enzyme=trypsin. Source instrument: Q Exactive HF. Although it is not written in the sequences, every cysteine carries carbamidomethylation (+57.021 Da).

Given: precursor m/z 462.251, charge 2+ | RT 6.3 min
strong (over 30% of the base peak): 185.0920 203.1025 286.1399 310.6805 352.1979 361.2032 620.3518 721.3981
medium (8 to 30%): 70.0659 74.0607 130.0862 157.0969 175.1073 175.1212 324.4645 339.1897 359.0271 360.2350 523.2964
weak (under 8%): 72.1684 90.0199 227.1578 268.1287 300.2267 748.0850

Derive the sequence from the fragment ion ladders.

The precursor is at m/z 462.251, its charge is 2+, and its neutral mass is 922.487 Da.

y series (read from the C-terminus; start 19.018, water plus a proton):
y1 175.1212: +156.1034 = R
y3 360.2350: +185.1138 = possibly G + K
y4 523.2964: +163.0614 = Y
y5 620.3518: +97.0554 = P
y6 721.3981: +101.0463 = T
Interval from the last y ion to the full peptide (MH+): 202.10 = possibly A + M, or T + T

The steps fix [202.10]TPY[185.1138]R, where a mass stands for residues that they leave open.

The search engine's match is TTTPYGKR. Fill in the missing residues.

- TT: calculated 202.095, observed 202.10
- GK: calculated 185.116, observed 185.1138
Its calculated mass is 922.487 Da, and the precursor gives 922.487.

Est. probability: 99%
Marked peaks: 70.0659 (imm P), 74.0607 (a1), 175.1073 (a2), 175.1212 (y1), 185.0920 (b2-H2O), 203.1025 (b2), 286.1399 (b3-H2O), 310.6805 (y5^2), 352.1979 (y6-H2O^2), 360.2350 (y3), 361.2032 (y6^2), 523.2964 (y4), 620.3518 (y5), 721.3981 (y6)